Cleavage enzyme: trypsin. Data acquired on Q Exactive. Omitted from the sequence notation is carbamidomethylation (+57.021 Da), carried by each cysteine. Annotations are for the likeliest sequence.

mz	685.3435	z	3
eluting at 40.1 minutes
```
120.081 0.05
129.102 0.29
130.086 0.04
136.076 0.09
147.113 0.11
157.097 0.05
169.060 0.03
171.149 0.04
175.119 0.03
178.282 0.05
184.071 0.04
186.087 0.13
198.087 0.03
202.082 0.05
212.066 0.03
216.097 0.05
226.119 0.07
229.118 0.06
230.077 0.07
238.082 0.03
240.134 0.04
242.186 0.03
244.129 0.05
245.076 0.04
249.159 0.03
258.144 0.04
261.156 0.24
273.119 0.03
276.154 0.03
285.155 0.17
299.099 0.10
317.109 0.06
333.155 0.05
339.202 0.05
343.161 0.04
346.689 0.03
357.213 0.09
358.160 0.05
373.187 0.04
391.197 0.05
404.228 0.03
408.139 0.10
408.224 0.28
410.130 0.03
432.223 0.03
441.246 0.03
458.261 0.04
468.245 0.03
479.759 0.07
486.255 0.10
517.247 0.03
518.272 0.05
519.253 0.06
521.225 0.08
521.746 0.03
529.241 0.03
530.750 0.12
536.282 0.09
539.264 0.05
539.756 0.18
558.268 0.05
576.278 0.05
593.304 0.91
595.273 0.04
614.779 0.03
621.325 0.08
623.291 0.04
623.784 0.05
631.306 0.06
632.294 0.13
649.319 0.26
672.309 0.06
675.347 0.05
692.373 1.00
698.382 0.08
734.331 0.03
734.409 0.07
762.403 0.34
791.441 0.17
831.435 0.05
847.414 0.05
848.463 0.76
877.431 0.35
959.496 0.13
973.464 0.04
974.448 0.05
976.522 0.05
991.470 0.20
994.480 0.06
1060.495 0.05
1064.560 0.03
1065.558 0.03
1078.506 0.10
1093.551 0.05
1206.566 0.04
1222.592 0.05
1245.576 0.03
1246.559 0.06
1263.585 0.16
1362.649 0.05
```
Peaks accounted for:
147.11: y1 +K
261.16: y2 +N
408.22: y3 +F
536.28: y4 +Q
593.30: y5 +G
692.37: y6 +V
346.69: y6^2
791.44: y7 +V
848.46: y8 +G
976.52: y9 +Q
242.19: b2 +KL
357.21: b3 +D
486.26: b4 +E
649.32: b5 +Y
762.40: b6 +L
877.43: b7 +D
991.47: b8 +N
1078.51: b9 +S
539.76: b9^2
1206.57: b10 +Q
1263.59: b11 +G
632.29: b11^2
1362.65: b12 +V
129.10: y1-18
130.09: y1-17
244.13: y2-17
391.20: y3-17
518.27: y4-18
519.25: y4-17
576.28: y5-17
675.35: y6-17
831.44: y8-17
959.50: y9-17
339.20: b3-18
468.25: b4-18
631.31: b5-18
973.46: b8-18
974.45: b8-17
1060.50: b9-18
530.75: b9-18^2
595.27: b10-17^2
1245.58: b11-18
1246.56: b11-17
623.29: b11-18^2
623.78: b11-17^2
458.26: a4
621.33: a5
734.41: a6
157.10: int(GV)
184.07: int(NS-18)
186.09: int(QG)
198.09: int(SQ-18)
202.08: int(NS)
216.10: int(SQ)
229.12: int(LD)
230.08: int(DN)
245.08: int(DE)
273.12: int(SQG)
285.16: int(QGV)
299.10: int(DNS-18)
317.11: int(DNS)
333.16: int(GQF)
343.16: int(LDN)
358.16: int(LDE)
408.14: int(DEY)
432.22: int(VGQF)
521.23: int(LDEY)
120.08: imm(F)
136.08: imm(Y)
Best candidate: KLDEYLDNSQGVVGQFNK
Match probability: 0.99
Other contenders: none in contention
Elemental formula: C90H140N24O31 | Precursor mass error: -1.4 ppm | Cleavages seen: 16 of 17 | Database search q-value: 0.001 | Measured neutral mass: 2053.009 Da | Order taken from the database: K1-L2